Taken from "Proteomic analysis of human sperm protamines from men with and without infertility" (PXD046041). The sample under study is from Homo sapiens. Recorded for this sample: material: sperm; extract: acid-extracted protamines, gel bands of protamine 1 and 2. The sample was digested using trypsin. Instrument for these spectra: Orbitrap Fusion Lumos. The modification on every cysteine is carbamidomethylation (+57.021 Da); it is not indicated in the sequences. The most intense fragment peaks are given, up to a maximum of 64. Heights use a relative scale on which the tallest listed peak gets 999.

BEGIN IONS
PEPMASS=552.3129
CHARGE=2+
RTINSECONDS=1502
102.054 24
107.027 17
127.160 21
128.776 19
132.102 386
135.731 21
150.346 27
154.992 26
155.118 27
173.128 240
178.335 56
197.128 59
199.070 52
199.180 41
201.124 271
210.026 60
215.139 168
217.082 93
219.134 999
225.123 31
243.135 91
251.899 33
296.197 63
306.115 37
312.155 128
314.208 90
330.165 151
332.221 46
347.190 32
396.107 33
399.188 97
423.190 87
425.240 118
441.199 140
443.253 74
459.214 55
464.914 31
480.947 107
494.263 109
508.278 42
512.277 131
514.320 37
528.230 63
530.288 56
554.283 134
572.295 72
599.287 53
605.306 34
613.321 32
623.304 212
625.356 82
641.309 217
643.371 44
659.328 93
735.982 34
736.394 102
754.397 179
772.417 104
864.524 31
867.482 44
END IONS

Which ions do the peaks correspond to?
y1 +L 132.102; y2 +S 219.134; y3 +L 332.221; b2 +EL 243.135; b3 +S 330.165; b4 +E 459.214; b5 +L 572.295; b6 +S 659.328; b7 +L 772.417; y2-H2O 201.124; y3-H2O 314.208; y5-H2O 514.320; b2-H2O 225.123; b3-H2O 312.155; b4-H2O 441.199; b5-H2O 554.283; b6-H2O 641.309; b7-H2O 754.397; b8-H2O 867.482; a1 102.054; a2 215.139; SE-H2O internal 199.070; SE internal 217.082; LSEL internal 443.253

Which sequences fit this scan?
ELSELSLLSL
Reliability: 0.99

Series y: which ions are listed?
y1, y2 and y3.

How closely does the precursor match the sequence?
The calculated m/z comes out at 552.3134, for an error of -0.8 ppm.

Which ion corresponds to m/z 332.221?
For m/z 332.221, the assignment is y3: the last 3 residues (LSL), charge 1+.